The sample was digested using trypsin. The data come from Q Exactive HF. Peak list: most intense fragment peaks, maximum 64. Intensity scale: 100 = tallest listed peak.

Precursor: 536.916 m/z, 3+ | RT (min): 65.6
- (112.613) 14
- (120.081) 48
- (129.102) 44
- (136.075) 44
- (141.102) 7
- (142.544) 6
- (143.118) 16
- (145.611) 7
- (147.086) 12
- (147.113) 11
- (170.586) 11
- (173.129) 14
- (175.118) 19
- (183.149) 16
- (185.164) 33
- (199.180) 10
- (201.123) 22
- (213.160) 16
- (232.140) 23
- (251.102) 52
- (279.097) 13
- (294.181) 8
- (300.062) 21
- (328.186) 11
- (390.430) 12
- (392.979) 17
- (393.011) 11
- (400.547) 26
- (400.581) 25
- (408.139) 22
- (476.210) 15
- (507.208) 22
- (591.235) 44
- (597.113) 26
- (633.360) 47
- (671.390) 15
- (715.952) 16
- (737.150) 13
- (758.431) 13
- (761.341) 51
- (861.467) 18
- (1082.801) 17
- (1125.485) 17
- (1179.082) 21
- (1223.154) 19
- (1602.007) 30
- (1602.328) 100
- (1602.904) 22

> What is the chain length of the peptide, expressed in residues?
Number of residues: 14.

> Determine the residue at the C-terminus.
Arginine (R).

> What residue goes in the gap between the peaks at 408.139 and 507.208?
The separation is 99.069, consistent with valine (V) at residue mass 99.068.

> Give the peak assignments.
136.075,imm Y
175.118,y_1
232.140,y_2
251.102,a_2
279.097,b_2
328.186,int. EVV
408.139,b_3
476.210,y_4
507.208,b_4
591.235,y_5
761.341,y_7

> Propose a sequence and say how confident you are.
DYEVVIEGLDEDGR
Confidence: 0.99

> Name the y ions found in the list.
y1, y2, y4, y5 and y7.

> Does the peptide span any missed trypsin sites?
Zero missed sites.

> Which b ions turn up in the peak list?
b2, b3 and b4.

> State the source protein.
Basement membrane-specific heparan sulfate proteoglycan core protein (A0A5K4F322), residues 3780 to 3793 (shared; other genes: 1).